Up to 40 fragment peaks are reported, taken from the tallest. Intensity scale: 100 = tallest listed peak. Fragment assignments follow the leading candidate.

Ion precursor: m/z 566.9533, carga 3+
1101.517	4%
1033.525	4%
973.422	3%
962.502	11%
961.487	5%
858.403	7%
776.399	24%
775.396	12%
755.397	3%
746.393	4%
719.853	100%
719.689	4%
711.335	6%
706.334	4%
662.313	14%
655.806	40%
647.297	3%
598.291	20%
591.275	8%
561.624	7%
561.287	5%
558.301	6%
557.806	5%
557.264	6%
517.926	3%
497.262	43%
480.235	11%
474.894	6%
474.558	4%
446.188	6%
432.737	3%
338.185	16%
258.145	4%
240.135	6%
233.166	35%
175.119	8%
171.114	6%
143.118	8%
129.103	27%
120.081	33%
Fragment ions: 175.119 [y1 +R], 338.185 [y2 +Y], 432.737 [y6++], 497.262 [y7++ +E], 598.291 [y9++ +SD], 655.806 [y10++ +D], 719.853 [y11++ +K], 480.235 [y11+++], 776.399 [y12++ +I], 706.334 [b6], 647.297 [y10-NH3++], 711.335 [y11-NH3++], 233.166 [a2], 561.287 [parent-NH3+++], 446.188 [KDSD internal], 120.081 [F immonium], 561.624 [parent-NH3+++ 13C]
Likeliest peptide: FIKDSDERQLEYR
Confidence in the match: firm
Modified residues: none; Formula: C74H115N21O25; Bond coverage: 8 of 12; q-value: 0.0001; Protein match: S1 domain profile (DEACI_0540, A0A8S0XAI8); Residues: 100-112; Taxon: Acididesulfobacillus acetoxydans; Precursor neutral mass: 1697.838 Da; Residues the ladder does not order: S5-D6, R8-E11
Likely also present: VASVIAASEER [z=2] - 171.114 [b2], 258.145 [b3], 591.275 [y5], 662.313 [y6], 775.396 [y7]

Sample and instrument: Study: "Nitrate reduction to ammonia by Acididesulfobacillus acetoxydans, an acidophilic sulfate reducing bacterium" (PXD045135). Origin (species): Acididesulfobacillus acetoxydans. Conditions of this sample: strain: DSM 29876; material: cells; medium: anoxic basal medium with glycerol and yeast extract; time: mid-exponential phase; treatment: sulfate as electron acceptor (20 mM sulfate). The proteins had been digested by trypsin. Instrument: Orbitrap Exploris 480; fragmentation: HCD.